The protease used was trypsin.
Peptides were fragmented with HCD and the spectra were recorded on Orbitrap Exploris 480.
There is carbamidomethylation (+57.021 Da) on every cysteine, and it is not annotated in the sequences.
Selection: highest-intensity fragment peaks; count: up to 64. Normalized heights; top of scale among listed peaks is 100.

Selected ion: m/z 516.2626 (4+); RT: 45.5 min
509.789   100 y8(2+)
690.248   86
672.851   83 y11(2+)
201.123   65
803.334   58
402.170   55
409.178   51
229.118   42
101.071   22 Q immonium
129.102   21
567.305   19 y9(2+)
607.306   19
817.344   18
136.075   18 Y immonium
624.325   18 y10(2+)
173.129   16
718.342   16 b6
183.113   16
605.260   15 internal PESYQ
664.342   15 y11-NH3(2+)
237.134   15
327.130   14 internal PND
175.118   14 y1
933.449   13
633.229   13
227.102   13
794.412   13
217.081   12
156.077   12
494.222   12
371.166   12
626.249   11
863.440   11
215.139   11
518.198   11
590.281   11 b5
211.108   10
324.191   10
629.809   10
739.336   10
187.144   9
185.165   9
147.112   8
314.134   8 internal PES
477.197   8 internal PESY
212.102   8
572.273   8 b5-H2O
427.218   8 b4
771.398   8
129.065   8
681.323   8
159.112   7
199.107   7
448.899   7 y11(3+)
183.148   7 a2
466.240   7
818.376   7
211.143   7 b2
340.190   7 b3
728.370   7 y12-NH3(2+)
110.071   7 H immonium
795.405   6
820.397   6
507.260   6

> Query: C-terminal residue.
Residue: arginine (R).

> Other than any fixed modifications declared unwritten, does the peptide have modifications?
Modifications to report: none.

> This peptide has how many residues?
Residues: 17.

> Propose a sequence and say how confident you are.
LPESYQPNDPMHRPKPR - near certain
Probable second peptide in the scan: EVLGDM(ox)SGAH [z=2] - y1 156.077, b2 229.118, y4 371.166, y5 518.198, y6 633.229, y7 690.248, y8 803.334